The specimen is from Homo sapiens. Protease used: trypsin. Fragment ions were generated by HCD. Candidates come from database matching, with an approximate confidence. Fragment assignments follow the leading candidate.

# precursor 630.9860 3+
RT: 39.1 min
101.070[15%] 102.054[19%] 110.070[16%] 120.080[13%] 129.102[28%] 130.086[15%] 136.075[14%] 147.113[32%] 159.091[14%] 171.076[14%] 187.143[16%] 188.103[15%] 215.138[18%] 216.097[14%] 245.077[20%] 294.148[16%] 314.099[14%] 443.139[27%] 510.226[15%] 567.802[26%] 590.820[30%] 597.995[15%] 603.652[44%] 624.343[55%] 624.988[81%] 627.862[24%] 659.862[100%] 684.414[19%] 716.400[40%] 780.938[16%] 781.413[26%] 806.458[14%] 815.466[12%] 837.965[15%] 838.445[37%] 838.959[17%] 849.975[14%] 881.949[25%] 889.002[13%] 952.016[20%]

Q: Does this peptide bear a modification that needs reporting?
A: Yes. To be listed: oxidation on M15.

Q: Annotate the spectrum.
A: [(147.113, "y1+"), (294.148, "y2+"), (510.226, "y4+"), (567.802, "y9++"), (624.343, "y10++"), (659.862, "y11++"), (716.400, "y12++"), (780.938, "y13++"), (838.445, "y14++"), (881.949, "y15++"), (216.097, "b2+"), (129.102, "y1-H2O+"), (130.086, "y1-NH3+"), (627.862, "y11-CH4SO++"), (314.099, "b3-NH3+"), (443.139, "b4-NH3+"), (101.070, "a1+"), (188.103, "a2+"), (624.988, "p-H2O+++"), (245.077, "internal-DE"), (102.054, "immonium E")]

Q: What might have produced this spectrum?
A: QSDELALVRQQLSEM(ox)K
Probability correct: 99%